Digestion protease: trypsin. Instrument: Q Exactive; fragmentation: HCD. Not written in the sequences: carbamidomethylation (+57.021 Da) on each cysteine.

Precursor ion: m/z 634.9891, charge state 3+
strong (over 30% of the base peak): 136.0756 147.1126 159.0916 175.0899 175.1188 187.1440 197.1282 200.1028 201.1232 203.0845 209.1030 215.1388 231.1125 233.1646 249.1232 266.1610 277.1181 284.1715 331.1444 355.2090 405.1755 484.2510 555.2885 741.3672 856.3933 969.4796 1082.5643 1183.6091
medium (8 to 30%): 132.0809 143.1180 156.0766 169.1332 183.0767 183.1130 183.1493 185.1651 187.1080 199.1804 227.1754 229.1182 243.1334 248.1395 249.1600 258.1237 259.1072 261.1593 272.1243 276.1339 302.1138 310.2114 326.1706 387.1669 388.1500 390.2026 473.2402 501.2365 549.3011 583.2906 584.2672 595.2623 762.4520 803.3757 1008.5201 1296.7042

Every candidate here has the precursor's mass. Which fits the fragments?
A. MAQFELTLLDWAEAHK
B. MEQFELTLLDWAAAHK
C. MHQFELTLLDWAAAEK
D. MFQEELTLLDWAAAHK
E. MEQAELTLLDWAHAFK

MAQFELTLLDWAEAHK, option A.

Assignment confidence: 99%
Annotated peaks: 175.0899 -> a(2) | 856.3933 -> y(7) | 159.0916 -> imm(W) | 969.4796 -> y(8) | 741.3672 -> y(6) | 555.2885 -> y(5) | 277.1181 -> internal FE | 284.1715 -> y(2) | 215.1388 -> internal LT | 355.2090 -> y(3) | 187.1440 -> internal LT-CO | 200.1028 -> internal AQ | 266.1610 -> y(2)-H2O | 147.1126 -> y(1) | 203.0845 -> b(2) | 1183.6091 -> y(10) | 1082.5643 -> y(9) | 201.1232 -> internal LD-CO | 249.1232 -> internal FE-CO | 209.1030 -> internal AH | 331.1444 -> b(3) | 197.1282 -> internal LT-H2O | 484.2510 -> y(4) | 405.1755 -> internal QFE | 259.1072 -> internal FE-H2O | 243.1334 -> internal EL | 229.1182 -> internal LD | 199.1804 -> internal LL-CO | 258.1237 -> internal WA | 390.2026 -> internal FEL | 248.1395 -> internal QF-CO | 1296.7042 -> y(11) | 276.1339 -> internal QF | 227.1754 -> internal LL | 387.1669 -> internal WAE | 302.1138 -> internal DW | 272.1243 -> internal AEA | 803.3757 -> b(7)-H2O